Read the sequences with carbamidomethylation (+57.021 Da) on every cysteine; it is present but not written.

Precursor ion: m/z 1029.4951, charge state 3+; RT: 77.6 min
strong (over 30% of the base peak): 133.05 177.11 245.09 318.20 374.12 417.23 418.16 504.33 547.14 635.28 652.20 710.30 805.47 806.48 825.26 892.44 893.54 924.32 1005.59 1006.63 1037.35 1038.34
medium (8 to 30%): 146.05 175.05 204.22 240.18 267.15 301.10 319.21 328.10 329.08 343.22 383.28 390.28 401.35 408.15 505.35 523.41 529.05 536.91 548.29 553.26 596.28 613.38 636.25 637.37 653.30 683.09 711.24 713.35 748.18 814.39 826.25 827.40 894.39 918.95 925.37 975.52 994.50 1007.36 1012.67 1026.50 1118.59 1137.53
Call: [+43.0058]-MDEEYDVIVLGTGLTECILSGIMSVNGK
Assignment confidence: medium, 75%
Other contenders: none found
Measured neutral mass: 3085.463 Da
Assigned peaks: 204.22 = y2, 318.20 = y3, 417.23 = y4, 504.33 = y5, 635.28 = y6, 805.47 = y8, 892.44 = y9, 1005.59 = y10, 1118.59 = y11, 918.95 = y18++, 975.52 = y19++, 175.05 = b1, 1137.53 = b9, 505.35 = y5 isotope, 636.25 = y6 isotope, 893.54 = y9 isotope, 1006.63 = y10 isotope

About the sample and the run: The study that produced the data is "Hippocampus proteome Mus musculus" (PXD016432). Material from Mus musculus was analysed. Digest: trypsin. Tandem mass spectra were obtained on Orbitrap Fusion ETD by means of HCD fragmentation. Expect fragment mass errors of up to 0.5 m/z.